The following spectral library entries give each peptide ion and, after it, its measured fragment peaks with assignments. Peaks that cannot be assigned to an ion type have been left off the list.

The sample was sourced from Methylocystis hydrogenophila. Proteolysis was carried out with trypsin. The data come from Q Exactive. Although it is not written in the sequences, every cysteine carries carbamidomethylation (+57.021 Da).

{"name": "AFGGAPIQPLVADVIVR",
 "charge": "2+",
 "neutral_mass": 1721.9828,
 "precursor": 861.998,
 "msms": [[120.081, 132, "F immonium"], [141.103, 15, "internal-AP-CO"], [169.097, 31, "internal-AP"], [171.113, 16, "internal-VA"], [175.119, 85, "y1"], [183.149, 172, "internal-PI-CO"], [186.088, 43, "internal-GGA"], [191.118, 50, "a2"], [211.144, 126, "internal-PI"], [219.113, 43, "b2"], [226.118, 16, "internal-QP"], [242.150, 16, "internal-IQ"], [262.119, 30, "internal-FGG"], [282.182, 29, "internal-API"], [305.161, 39, "a4"], [333.155, 73, "b4"], [339.203, 321, "internal-PIQ"], [376.198, 163, "a5"], [387.271, 17, "y3"], [404.193, 105, "b5"], [410.241, 38, "internal-APIQ"], [486.340, 76, "y4"], [491.307, 15, "y9++"], [501.246, 16, "b6"], [546.334, 94, "y10-H2O++"], [555.337, 17, "y10++"], [601.367, 32, "y5"], [614.332, 31, "b7"], [651.893, 31, "y12-NH3++"], [660.408, 182, "y12++"], [672.406, 105, "y6"], [695.928, 17, "y13++"], [742.385, 44, "b8"], [771.479, 48, "y7"], [884.558, 31, "y8"], [981.609, 999, "y9"], [1092.647, 72, "y10-NH3"], [1109.671, 217, "y10"], [1222.762, 64, "y11"], [1319.806, 559, "y12"]]}
Confidence: very strong